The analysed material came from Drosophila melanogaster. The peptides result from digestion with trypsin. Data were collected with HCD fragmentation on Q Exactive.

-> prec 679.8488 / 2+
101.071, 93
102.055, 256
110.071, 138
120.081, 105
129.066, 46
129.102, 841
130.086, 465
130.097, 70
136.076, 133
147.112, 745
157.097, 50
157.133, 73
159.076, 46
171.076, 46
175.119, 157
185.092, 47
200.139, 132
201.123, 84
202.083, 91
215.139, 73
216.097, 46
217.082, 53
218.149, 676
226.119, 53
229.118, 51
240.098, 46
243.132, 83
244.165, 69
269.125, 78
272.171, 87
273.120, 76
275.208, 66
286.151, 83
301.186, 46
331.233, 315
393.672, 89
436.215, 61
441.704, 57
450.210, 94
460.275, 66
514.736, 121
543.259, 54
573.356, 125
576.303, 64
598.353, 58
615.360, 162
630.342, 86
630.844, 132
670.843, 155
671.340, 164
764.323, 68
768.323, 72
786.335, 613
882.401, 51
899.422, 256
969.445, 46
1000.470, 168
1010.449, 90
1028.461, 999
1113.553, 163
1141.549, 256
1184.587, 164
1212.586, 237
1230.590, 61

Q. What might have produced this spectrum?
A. {"EREQQDLELAK": 0.99}

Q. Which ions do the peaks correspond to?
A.
101.071,immonium Q
102.055,a1
129.102,y1-H2O
130.086,y1-NH3
147.112,y1
200.139,y2-H2O
201.123,y2-NH3
215.139,int LE-CO
218.149,y2
229.118,int DL
243.132,int LE
269.125,b2-NH3
286.151,b2
331.233,y3
393.672,b6(2+)
441.704,b7-NH3(2+)
450.210,b7(2+)
460.275,y4
514.736,b8(2+)
573.356,y5
670.843,parent-H2O(2+)
671.340,parent-NH3(2+)
768.323,b6-H2O
786.335,b6
882.401,b7-NH3
899.422,b7
1000.470,a8
1010.449,b8-H2O
1028.461,b8
1113.553,a9
1141.549,b9
1184.587,a10
1212.586,b10

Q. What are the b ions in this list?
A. b2, b6, b7, b8, b9 and b10.